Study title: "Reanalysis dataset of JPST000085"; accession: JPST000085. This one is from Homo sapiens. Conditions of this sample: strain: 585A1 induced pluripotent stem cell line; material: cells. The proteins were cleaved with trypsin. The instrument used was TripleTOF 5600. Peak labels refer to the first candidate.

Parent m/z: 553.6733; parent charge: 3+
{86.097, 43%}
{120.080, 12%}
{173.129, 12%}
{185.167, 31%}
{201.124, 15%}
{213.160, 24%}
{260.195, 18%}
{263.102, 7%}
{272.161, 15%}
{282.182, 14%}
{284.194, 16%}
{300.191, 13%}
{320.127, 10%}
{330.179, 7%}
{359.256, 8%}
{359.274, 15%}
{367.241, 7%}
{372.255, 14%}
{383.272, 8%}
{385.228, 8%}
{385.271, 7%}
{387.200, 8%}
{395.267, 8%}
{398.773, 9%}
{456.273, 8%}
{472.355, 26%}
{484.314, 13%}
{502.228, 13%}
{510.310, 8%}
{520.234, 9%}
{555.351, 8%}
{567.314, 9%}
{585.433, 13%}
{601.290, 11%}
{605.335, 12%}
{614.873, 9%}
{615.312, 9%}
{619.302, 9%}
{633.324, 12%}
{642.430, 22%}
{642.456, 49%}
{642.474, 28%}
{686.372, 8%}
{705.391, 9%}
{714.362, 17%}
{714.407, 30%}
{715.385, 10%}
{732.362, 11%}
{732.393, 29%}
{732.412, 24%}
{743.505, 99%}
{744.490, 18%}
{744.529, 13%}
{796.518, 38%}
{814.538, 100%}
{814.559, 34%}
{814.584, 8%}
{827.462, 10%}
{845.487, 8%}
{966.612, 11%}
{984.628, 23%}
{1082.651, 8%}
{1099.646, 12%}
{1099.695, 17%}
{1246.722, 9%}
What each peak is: 260.195 = y(2) +LK; 472.355 = y(4) +LV; 585.433 = y(5) +L; 642.456 = y(6) +G; 743.505 = y(7) +T; 372.255 = y(7) 2+; 814.538 = y(8) +A; 213.160 = b(2) +VL; 300.191 = b(3) +S; 732.393 = b(7); 845.487 = b(8) +I; 796.518 = y(8)-H2O; 398.773 = y(8)-H2O 2+; 484.314 = y(10)-NH3 2+; 1082.651 = y(11)-NH3; 614.873 = y(12)-H2O 2+; 282.182 = b(3)-H2O; 395.267 = b(4)-H2O; 827.462 = b(8)-H2O; 185.167 = a(2); 173.129 = int. LS-CO; 201.124 = int. LS; 263.102 = int. FD; 272.161 = int. TGL; 284.194 = int. GLL; 320.127 = int. FDG; 86.097 = immonium L/I; 120.080 = immonium F
Call: VLSLFDGIATGLLVLK (very strong, 99%)
Modified residues: none | Elemental formula: C79H135N17O21 | Calculated monoisotopic mass: 1658.0018 Da | Precursor mass error: -2.3 ppm | Share of listed intensity explained: 58% | Bonds covered: 9 of 15 | Source protein: DNA (cytosine-5)-methyltransferase 3A (DNMT3A, Q9Y6K1) | Organism: Homo sapiens | Order taken from the database: V1-L2, L4-G7, L13-V14, L15-K16